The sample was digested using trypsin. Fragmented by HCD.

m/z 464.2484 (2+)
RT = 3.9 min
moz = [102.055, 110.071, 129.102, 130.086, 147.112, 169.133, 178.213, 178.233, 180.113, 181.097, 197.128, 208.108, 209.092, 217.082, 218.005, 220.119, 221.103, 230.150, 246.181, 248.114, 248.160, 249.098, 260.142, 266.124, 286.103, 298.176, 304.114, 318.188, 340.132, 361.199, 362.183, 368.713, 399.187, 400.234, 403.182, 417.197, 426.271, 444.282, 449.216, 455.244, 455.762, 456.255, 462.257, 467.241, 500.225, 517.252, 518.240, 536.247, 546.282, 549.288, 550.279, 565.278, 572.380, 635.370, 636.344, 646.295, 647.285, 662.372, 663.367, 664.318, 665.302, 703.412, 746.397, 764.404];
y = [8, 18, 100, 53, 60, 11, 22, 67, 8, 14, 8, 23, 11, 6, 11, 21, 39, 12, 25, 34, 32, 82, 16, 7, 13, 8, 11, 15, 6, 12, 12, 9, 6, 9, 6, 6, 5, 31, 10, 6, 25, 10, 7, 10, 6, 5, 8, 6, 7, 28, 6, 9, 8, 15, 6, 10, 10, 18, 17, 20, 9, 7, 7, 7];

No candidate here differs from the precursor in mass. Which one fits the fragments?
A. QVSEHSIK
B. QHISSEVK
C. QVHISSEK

Answer: B

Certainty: 99%
Annotation: y1-H2O = 129.102, b2-NH3 = 249.098, y1 = 147.112, y1-NH3 = 130.086, b2-H2O = 248.114, y5 = 549.288, y2 = 246.181, immonium H = 110.071, y6 = 662.372, SSE-H2O internal = 286.103, b3-NH3 = 362.183, b3-H2O = 361.199, SSE internal = 304.114, b4-NH3 = 449.216, immonium E = 102.055, y4 = 462.257, b2 = 266.124, b5-NH3 = 536.247, prec-H2O^2+ = 455.244, ISSE internal = 417.197, SSEV internal = 403.182